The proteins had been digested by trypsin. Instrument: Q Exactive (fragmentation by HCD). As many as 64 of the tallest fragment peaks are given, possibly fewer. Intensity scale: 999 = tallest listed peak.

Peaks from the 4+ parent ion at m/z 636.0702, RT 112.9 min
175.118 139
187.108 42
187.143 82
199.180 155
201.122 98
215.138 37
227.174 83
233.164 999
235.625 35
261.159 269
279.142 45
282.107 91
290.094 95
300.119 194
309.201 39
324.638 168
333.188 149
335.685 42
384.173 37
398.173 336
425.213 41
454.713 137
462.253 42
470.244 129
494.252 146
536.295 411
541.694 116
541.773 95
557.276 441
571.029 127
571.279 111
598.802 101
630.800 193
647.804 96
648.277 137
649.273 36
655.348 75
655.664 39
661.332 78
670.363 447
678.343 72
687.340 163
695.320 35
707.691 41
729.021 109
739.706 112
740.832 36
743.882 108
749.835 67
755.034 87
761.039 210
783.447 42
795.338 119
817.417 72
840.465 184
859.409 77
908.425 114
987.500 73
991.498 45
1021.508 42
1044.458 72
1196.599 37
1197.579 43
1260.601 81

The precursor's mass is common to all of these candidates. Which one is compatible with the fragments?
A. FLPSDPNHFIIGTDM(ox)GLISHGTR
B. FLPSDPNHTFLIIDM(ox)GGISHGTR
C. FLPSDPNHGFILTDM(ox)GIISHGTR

FLPSDPNHFIIGTDM(ox)GLISHGTR, labeled A. Totals of matched b and y ions: 24 for A, 16 for B and 20 for C.

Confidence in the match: 0.99
Labelled peaks:
mz,ion
175.118,y(1)
199.180,int II-CO
201.122,int IS
227.174,int II
233.164,a(2)
235.625,y(4) 2+
261.159,b(2)
279.142,y(5) 2+
282.107,int PSD-H2O
300.119,int PSD
333.188,y(3)
335.685,y(6) 2+
454.713,b(8) 2+
462.253,y(9)-CH4SO 2+
470.244,y(4)
494.252,y(9) 2+
557.276,y(5)
571.029,y(21) 4+
571.279,y(21) 4+ isotope
598.802,y(12)-CH4SO 2+
630.800,y(12) 2+
655.348,y(13)-CH4SO 2+
661.332,y(18) 3+
670.363,y(6)
678.343,y(13)-H2O 2+
687.340,y(13) 2+
743.882,y(14) 2+
761.039,y(21) 3+
783.447,y(7)
817.417,y(15) 2+
840.465,y(8)
908.425,b(8)
987.500,y(9)
991.498,y(18) 2+
1196.599,y(12)-CH4SO
1197.579,y(22) 2+
1260.601,y(12)